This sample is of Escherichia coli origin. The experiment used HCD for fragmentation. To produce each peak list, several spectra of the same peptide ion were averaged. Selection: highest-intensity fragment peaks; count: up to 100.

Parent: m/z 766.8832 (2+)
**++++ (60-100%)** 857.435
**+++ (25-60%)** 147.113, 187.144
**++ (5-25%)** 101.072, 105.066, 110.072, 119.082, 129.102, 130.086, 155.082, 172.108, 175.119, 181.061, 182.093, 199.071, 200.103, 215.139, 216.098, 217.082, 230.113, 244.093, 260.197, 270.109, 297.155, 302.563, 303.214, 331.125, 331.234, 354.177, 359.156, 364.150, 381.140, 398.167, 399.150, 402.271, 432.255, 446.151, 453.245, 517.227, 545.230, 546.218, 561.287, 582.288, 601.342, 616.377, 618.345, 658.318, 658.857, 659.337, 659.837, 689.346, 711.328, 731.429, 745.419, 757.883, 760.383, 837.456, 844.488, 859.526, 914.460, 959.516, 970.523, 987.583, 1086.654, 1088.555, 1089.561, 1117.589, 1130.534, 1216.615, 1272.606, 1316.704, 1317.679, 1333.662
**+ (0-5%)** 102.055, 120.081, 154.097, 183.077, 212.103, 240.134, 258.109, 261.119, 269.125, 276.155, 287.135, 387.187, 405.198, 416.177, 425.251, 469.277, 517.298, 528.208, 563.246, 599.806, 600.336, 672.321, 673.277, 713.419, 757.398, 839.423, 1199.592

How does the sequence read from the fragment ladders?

Neutral mass 1531.752 Da (precursor m/z 766.8832, 2+).

y series, C-terminal residue first, counted from water plus a proton (19.018):
y1 147.113: +128.095 = K
y2 276.155: +129.042 = E
y3 405.198: +129.043 = E
y? 561.287: +156.089 = perhaps R, or G + V (order unknown)
y? 689.346: +128.059 = Q
y? 760.383: +71.037 = A
y? 857.435: +97.052 = P
y? 970.523: +113.088 = L/I
y? 1117.589: +147.066 = F
y? 1333.662: +216.073 = perhaps D + T, or E + S (order unknown)
Gap from the last y ion to MH+: 199.10 = perhaps A + Q (order unknown)

Here is the b series, read from the N-terminus and starting from a proton (1.007):
b2 200.103: +199.096 = perhaps A + Q (order unknown)
b3 287.135: +87.032 = S
b4 416.177: +129.042 = E
b5 563.246: +147.069 = F

Sequence with mass gaps: <gap 199.096>SEFLPAQ<gap 156.089>EEK. L is written for L/I.

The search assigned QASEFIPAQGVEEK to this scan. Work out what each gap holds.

QA accounts for the 199.096 gap (calc. 199.096).
GV accounts for the 156.089 gap (calc. 156.090).
Whole peptide: calculated 1531.752 Da, measured 1531.752.

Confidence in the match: firm
Fragment assignments: 147.11 (y1), 276.16 (y2), 405.20 (y3), 561.29 (y5), 689.35 (y6), 760.38 (y7), 857.44 (y8), 970.52 (y9), 1117.59 (y10), 1333.66 (y12), 200.10 (b2), 287.14 (b3), 416.18 (b4), 563.25 (b5), 129.10 (y1-H2O), 130.09 (y1-NH3), 387.19 (y3-H2O), 672.32 (y6-NH3), 839.42 (y8-H2O), 182.09 (b2-H2O), 183.08 (b2-NH3), 269.13 (b3-H2O), 270.11 (b3-NH3), 398.17 (b4-H2O), 399.15 (b4-NH3), 545.23 (b5-H2O), 546.22 (b5-NH3), 658.32 (b6-H2O), 101.07 (a1), 172.11 (a2), 757.88 (prec-H2O(2+)), 297.16 (internal PAQ), 354.18 (internal PAQG), 364.15 (internal SEF), 453.25 (internal PAQGV), 582.29 (internal PAQGVE), 102.06 (imm(E)), 120.08 (imm(F))